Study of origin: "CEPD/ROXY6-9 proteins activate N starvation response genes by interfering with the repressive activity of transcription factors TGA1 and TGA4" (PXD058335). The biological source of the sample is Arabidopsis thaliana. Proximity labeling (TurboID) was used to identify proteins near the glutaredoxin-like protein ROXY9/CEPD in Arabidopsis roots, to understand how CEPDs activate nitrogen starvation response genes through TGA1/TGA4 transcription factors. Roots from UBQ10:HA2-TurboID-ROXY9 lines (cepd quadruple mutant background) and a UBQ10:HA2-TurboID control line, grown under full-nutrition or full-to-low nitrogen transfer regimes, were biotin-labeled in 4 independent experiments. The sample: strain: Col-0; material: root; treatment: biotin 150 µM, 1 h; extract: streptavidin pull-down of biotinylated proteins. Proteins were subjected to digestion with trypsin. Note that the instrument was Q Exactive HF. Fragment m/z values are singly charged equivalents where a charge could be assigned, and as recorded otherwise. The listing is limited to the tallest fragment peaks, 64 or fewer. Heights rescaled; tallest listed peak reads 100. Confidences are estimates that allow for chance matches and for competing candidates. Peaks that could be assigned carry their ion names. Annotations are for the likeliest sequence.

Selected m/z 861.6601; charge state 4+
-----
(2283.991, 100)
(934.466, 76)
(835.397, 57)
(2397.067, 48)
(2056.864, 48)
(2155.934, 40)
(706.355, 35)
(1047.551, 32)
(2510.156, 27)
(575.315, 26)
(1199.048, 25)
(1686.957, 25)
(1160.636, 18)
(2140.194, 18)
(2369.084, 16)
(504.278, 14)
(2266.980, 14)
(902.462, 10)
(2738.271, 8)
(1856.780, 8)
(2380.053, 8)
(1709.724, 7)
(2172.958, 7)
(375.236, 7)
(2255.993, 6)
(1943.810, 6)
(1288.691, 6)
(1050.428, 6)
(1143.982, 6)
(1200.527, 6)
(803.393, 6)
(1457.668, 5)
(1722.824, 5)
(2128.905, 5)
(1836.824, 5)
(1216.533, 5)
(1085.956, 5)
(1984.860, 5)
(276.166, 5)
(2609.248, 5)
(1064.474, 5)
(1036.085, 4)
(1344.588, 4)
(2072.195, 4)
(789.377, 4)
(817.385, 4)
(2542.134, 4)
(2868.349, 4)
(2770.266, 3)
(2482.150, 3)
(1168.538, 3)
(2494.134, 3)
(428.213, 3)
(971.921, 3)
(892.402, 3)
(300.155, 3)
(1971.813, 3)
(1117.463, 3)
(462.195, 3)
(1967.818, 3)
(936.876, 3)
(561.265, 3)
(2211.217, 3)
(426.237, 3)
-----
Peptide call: no peptide assigned
Neutral mass: 3442.611 Da